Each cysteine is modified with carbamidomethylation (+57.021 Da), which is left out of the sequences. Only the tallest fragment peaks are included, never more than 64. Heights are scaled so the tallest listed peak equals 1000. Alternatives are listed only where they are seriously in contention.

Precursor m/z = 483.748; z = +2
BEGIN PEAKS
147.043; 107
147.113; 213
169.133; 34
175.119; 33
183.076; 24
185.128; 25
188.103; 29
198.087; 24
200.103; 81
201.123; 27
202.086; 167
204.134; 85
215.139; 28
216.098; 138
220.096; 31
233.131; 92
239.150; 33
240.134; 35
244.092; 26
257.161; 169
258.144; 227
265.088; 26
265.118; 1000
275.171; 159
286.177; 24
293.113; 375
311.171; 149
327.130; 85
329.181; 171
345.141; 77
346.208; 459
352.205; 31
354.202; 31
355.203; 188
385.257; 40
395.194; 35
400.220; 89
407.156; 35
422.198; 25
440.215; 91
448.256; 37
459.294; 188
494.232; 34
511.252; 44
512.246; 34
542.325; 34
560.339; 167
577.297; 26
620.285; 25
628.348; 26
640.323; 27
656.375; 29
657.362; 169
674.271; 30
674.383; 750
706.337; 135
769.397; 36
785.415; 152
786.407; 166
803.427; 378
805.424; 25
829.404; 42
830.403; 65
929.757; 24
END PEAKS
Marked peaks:
ion	m/z
y1 +K	147.11
y2 +Q	275.17
y3 +A	346.21
y4 +L	459.29
y5 +T	560.34
y6 +N	674.38
y7 +E	803.43
b2 +YE	293.11
b3 +N	407.16
y2-H2O	257.16
y2-NH3	258.14
y3-NH3	329.18
y5-H2O	542.33
y6-H2O	656.38
y6-NH3	657.36
y7-H2O	785.42
a2	265.12
int. LA	185.13
int. NT-CO	188.10
int. NT-H2O	198.09
int. AQ	200.10
int. TL	215.14
int. NT	216.10
int. EN	244.09
int. TLA	286.18
int. ENT-H2O	327.13
int. ENT	345.14
int. NTLA	400.22
Putative peptide: YENTLAQK
Probability correct: 99%
PTMs: none; Chemical formula: C42H67N11O15; Explained intensity: 72%; Bonds covered: 7 of 7; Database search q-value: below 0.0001; From protein: Hypthetical protein (Bd2100, Q6MLB4); Position in protein: 254-261; Protein's organism: Bdellovibrio bacteriovorus; Order taken from the database: none

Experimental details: Conditions of this sample: organism: Bdellovibrio bacteriovorus; material: cells; extract: whole cell extract; method: Q Exactive, HCD, 120 min gradient. Digestion was done with trypsin. The peptide ions were fragmented by HCD.